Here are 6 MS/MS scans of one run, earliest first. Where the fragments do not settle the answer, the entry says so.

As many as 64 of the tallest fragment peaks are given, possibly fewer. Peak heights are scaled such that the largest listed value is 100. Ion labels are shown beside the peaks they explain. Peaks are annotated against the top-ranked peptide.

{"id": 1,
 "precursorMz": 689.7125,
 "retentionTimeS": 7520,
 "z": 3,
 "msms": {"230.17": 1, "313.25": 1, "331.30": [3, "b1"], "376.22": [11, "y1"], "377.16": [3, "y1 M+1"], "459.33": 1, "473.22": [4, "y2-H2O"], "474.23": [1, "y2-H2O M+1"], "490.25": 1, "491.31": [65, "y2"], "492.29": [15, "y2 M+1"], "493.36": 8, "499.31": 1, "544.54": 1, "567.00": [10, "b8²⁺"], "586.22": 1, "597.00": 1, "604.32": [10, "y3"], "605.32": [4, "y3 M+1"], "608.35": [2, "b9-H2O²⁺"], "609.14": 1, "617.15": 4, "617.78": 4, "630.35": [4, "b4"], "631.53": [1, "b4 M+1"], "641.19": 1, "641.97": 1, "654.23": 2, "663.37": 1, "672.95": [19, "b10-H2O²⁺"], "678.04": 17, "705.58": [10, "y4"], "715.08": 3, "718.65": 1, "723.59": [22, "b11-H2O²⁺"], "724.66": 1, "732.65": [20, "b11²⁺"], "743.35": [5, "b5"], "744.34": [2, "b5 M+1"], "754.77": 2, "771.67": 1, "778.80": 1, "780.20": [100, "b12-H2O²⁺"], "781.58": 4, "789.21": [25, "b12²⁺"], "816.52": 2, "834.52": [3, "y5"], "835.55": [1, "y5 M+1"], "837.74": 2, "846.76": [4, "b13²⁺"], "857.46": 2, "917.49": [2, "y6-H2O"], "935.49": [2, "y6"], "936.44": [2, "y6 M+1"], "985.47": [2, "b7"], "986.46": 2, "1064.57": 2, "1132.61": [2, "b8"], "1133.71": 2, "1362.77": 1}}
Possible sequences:
1. [+229.1629]-TPAMINQFTQ[+0.9840]TLDK[+229.1629] (98%)
Backbone bonds with an ion: 10 of 13; Protein's organism: Paratrimastix pyriformis; Precursor neutral mass: 2066.116 Da

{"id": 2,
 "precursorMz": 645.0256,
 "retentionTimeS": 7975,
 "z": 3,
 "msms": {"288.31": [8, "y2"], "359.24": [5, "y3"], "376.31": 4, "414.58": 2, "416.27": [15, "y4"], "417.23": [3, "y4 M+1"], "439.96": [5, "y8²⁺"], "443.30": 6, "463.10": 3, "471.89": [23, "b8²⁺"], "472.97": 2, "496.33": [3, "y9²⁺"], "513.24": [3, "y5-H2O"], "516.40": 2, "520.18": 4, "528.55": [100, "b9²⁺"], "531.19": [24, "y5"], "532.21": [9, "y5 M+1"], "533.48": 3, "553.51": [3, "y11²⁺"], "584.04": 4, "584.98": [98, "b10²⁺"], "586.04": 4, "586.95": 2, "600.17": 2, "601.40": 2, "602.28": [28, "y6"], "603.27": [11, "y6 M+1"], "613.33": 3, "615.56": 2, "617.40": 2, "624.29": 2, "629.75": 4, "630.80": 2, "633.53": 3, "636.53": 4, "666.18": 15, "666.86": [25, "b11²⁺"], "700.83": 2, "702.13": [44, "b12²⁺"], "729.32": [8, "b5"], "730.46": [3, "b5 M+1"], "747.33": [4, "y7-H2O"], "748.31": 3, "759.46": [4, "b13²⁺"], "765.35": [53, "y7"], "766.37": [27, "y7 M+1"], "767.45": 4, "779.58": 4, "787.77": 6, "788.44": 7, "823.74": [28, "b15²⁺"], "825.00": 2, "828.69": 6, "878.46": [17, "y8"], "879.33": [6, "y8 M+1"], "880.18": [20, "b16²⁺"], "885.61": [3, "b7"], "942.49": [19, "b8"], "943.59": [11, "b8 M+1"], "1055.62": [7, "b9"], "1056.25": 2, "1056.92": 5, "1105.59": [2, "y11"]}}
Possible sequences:
1. [+229.1629]-AIDAEVGGLLYADGALR (99%)
Backbone bonds with an ion: 12 of 16; Protein's organism: Paratrimastix pyriformis; Precursor neutral mass: 1932.055 Da

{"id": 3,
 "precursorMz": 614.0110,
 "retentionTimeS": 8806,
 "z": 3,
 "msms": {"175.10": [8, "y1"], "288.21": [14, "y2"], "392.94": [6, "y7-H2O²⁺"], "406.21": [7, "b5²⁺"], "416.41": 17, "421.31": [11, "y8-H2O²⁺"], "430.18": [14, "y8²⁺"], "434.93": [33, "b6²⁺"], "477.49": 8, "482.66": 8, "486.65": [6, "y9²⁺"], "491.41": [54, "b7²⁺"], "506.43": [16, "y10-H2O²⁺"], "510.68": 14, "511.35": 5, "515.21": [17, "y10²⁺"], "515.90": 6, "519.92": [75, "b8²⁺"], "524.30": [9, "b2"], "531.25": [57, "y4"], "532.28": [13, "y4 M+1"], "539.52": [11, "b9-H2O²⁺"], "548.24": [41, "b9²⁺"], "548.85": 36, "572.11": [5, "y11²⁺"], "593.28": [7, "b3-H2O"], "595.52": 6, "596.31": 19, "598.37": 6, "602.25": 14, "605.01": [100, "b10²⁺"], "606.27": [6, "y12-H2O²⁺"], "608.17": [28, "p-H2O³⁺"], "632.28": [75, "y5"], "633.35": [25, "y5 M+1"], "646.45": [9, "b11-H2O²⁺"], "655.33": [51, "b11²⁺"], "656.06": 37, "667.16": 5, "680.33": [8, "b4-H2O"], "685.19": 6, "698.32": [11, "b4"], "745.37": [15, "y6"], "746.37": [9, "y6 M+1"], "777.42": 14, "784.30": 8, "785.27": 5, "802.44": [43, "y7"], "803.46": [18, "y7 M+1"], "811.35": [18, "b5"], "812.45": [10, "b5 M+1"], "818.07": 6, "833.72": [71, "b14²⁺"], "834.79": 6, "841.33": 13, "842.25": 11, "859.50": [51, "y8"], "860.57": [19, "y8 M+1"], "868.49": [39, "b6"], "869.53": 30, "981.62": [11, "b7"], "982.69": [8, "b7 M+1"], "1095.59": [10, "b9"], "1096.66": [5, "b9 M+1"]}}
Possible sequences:
1. [+229.1629]-FFSSIGLGGLTDQLR (99%)
Backbone bonds with an ion: 11 of 14; Protein's organism: Paratrimastix pyriformis; Precursor neutral mass: 1839.011 Da

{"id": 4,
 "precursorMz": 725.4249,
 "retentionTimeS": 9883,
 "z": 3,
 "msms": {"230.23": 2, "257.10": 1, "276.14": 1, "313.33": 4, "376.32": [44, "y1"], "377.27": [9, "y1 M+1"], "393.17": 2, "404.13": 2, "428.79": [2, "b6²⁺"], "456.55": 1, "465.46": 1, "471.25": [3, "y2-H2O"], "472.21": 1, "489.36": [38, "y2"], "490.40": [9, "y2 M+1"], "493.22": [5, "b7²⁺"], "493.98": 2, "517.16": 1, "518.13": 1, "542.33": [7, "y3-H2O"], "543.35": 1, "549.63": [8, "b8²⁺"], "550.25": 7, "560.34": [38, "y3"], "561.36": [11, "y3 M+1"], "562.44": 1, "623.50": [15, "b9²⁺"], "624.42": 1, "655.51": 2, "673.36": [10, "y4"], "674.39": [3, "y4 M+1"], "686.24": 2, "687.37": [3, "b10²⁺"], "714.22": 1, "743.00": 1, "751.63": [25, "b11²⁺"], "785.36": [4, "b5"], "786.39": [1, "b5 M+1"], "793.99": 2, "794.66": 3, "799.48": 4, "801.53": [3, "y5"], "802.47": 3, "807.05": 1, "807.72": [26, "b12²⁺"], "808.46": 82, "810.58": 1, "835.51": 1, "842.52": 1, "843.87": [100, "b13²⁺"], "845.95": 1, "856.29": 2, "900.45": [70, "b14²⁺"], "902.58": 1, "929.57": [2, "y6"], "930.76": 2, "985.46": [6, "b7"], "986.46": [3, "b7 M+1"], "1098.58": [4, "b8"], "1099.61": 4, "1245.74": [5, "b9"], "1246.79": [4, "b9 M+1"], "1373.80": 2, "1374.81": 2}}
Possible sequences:
1. [+229.1629]-NNIN[+0.9840]VAELFQQIAIK[+229.1629] (50%)
2. [+229.1629]-N[+0.9840]NINVAELFQQIAIK[+229.1629] (25%)
3. [+229.1629]-NN[+0.9840]INVAELFQQIAIK[+229.1629] (25%)
Same sequence; the site is what is uncertain.
Protein's organism: Paratrimastix pyriformis; Precursor neutral mass: 2173.253 Da

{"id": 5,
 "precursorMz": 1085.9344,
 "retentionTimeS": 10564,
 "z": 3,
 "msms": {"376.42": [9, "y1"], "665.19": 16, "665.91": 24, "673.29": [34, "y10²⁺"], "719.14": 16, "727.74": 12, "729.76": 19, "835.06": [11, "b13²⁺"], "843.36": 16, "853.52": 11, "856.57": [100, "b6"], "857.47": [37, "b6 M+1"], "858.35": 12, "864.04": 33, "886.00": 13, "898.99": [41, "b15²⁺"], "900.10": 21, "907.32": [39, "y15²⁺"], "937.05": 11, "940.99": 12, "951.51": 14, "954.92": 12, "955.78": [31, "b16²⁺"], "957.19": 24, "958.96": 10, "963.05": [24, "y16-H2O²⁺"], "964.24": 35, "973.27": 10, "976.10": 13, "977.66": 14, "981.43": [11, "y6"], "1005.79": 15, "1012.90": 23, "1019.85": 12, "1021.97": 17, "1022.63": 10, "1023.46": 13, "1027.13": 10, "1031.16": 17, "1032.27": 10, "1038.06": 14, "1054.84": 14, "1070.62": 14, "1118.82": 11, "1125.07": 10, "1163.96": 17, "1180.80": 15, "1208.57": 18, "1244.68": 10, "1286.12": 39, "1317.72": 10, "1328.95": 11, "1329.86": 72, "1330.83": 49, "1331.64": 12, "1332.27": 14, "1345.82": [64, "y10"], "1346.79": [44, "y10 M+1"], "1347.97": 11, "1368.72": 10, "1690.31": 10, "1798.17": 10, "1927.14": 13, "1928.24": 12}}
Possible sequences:
1. [+229.1629]-FIGPLVPMLDENLGALPPAVEESM[+15.9949]LK[+229.1629] at M+1 (45%)
2. something unlisted (55%)
Precursor neutral mass: 3254.781 Da (M+1 peak)

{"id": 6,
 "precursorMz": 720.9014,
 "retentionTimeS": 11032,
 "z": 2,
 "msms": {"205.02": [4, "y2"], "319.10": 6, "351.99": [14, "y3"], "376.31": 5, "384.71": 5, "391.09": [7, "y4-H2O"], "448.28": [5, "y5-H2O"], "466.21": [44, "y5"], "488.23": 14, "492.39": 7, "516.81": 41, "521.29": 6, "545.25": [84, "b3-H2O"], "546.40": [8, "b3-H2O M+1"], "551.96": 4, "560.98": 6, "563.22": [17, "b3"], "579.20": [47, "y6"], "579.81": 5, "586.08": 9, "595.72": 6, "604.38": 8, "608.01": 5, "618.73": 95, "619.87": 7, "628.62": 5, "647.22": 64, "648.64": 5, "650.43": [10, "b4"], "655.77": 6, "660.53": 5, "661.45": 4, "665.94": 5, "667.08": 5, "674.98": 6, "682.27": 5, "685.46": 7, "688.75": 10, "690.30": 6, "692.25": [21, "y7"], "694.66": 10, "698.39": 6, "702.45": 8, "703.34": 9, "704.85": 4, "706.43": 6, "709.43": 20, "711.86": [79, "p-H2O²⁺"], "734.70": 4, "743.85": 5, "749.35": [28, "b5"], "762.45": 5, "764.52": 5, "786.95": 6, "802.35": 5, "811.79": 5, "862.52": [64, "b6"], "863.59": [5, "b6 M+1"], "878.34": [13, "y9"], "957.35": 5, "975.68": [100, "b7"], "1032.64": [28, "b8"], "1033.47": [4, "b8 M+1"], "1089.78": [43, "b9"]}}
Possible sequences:
1. [+229.1629]-SFVSVILGGFGE (99%)
Backbone bonds with an ion: 8 of 11; Protein's organism: Paratrimastix pyriformis; Precursor neutral mass: 1439.788 Da

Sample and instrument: Organism of origin: Paratrimastix pyriformis. Recorded for this sample: material: cells; tmt channels: differential centrifugation subcellular fractions (LOPIT). The sample was digested using trypsin. The instrument was Orbitrap Fusion, and the fragmentation method was CID. Expect fragment mass errors of up to 0.5 m/z.